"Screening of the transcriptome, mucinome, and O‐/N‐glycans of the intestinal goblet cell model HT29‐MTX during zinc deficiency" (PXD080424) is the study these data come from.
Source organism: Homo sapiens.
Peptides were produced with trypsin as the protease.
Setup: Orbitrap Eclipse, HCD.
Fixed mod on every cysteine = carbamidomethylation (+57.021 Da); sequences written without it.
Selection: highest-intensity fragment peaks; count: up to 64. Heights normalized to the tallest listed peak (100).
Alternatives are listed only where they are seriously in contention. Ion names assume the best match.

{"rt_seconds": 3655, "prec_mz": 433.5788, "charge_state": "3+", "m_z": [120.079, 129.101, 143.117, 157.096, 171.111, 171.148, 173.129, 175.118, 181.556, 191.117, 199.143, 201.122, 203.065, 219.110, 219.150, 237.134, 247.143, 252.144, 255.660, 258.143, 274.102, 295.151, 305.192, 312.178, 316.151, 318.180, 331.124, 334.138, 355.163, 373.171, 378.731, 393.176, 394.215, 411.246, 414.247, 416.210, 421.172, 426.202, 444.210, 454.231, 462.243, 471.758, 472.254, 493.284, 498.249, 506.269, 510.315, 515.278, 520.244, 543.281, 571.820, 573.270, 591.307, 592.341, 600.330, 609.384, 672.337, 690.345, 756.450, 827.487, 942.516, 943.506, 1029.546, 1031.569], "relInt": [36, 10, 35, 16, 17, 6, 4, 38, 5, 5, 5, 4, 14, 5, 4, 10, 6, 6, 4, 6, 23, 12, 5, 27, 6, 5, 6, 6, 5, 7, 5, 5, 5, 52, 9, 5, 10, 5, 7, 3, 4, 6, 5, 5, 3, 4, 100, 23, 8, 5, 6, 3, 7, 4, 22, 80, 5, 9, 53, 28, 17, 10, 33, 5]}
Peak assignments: [(120.079, "F immonium"), (129.101, "a2"), (143.117, "GL-28 internal"), (157.096, "b2"), (171.111, "GL internal"), (171.148, "VV-28 internal"), (173.129, "LS-28 internal"), (175.118, "y1"), (191.117, "AF-28 internal"), (199.143, "VV internal"), (201.122, "LS internal"), (203.065, "SD internal"), (219.110, "AF internal"), (219.150, "FV-28 internal"), (237.134, "VH internal"), (247.143, "FV internal"), (255.660, "y4^2"), (258.143, "GLS internal"), (274.102, "SDA internal"), (295.151, "y2-17"), (305.192, "y5^2"), (312.178, "y2"), (316.151, "LSD internal"), (318.180, "AFV internal"), (334.138, "DAF internal"), (373.171, "GLSD internal"), (378.731, "y6^2"), (394.215, "y3-17"), (411.246, "y3"), (414.247, "y7^2"), (421.172, "SDAF internal"), (454.231, "b5-18"), (471.758, "y8^2"), (493.284, "y4-17"), (506.269, "y9-18^2"), (510.315, "y4"), (515.278, "y9^2"), (543.281, "b6"), (571.820, "y10^2"), (600.330, "y11^2"), (609.384, "y5"), (672.337, "b7-18"), (690.345, "b7"), (756.450, "y6"), (827.487, "y7"), (942.516, "y8"), (1029.546, "y9")]
Likeliest peptide: VGLSDAFVVVHR
Assignment confidence: secure
Molecular formula: C59H95N17O16; Theoretical neutral mass: 1297.7143 Da; Intensity explained: 90%; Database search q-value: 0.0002; Measured neutral mass: 1297.715 Da; Residues the ladder does not order: none